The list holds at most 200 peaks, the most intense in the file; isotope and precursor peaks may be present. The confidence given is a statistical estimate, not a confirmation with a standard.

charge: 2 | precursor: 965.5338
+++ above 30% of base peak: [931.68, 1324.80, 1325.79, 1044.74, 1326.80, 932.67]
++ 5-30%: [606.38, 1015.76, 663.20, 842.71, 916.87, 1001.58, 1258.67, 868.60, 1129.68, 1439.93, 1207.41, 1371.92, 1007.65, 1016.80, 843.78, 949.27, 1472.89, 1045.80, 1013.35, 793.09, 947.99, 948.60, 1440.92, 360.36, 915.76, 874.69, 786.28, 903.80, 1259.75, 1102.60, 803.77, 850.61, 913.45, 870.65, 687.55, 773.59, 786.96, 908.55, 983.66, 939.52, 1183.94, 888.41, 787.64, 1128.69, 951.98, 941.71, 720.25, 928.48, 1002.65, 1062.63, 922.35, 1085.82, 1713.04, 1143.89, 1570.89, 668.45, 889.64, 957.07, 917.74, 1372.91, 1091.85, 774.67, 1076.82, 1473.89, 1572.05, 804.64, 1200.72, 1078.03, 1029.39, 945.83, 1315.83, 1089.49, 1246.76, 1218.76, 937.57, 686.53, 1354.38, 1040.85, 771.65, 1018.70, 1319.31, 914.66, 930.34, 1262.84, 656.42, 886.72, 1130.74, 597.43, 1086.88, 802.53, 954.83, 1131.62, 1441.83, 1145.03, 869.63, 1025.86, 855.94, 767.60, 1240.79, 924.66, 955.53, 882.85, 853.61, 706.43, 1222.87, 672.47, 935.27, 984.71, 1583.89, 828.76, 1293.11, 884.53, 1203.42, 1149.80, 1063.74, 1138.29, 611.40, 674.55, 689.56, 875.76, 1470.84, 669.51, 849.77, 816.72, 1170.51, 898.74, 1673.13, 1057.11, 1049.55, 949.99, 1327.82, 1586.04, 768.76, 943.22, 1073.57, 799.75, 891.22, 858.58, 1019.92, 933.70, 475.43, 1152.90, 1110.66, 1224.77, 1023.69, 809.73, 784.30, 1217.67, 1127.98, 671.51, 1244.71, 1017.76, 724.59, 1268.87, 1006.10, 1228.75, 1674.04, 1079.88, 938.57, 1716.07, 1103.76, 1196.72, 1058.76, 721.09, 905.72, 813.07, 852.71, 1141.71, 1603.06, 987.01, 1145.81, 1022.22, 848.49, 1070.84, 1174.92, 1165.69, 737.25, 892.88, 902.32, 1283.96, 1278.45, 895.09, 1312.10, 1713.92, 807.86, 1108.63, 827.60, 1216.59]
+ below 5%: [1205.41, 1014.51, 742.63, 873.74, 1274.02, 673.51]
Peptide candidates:
  VFLMDPVIFTVAHLEAK [near certain]
Molecular formula: C92H144N20O23S
Intensity explained: 26%
Cleavages seen: 13 of 16
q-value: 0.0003
Protein: Adhesion G protein-coupled receptor L1 (Adgrl1, Q80TR1)
Residues: 773-789
Precursor neutral mass: 1929.053 Da
Residues whose order the peaks leave open: V1-F2, P6-V7, A16-K17
Fragment ions:
360.36 b(3)
597.43 y(5)
606.38 b(5)
663.20 y(12)^2
668.45 y(6)
767.60 y(7)
802.53 b(7)
842.71 y(15)^2
850.61 y(8)-H2O
868.60 y(8)
869.63 y(8) isotope
1015.76 y(9)
1016.80 y(9) isotope
1044.74 b(9)-H2O
1045.80 b(9)-H2O isotope
1062.63 b(9)
1063.74 b(9) isotope
1128.69 y(10)
1244.71 b(11)-H2O
1262.84 b(11)
1315.83 b(12)-H2O
1324.80 y(12)
1325.79 y(12) isotope
1439.93 y(13)
1440.92 y(13) isotope
1470.84 b(13)
1570.89 y(14)
1572.05 y(14) isotope
1583.89 b(14)
1713.04 b(15)
1713.92 b(15) isotope

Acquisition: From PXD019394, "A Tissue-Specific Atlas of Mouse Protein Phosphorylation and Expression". Taxon: Mus musculus. Sample details: run type: fraction series; material: brain; extract: whole proteome, in-gel tryptic digest; fraction: 4. Proteins were digested with trypsin. The measurements used LTQ Orbitrap as the mass spectrometer and CID for fragmentation. Fragments were measured at unit resolution, so match them within 0.5 m/z.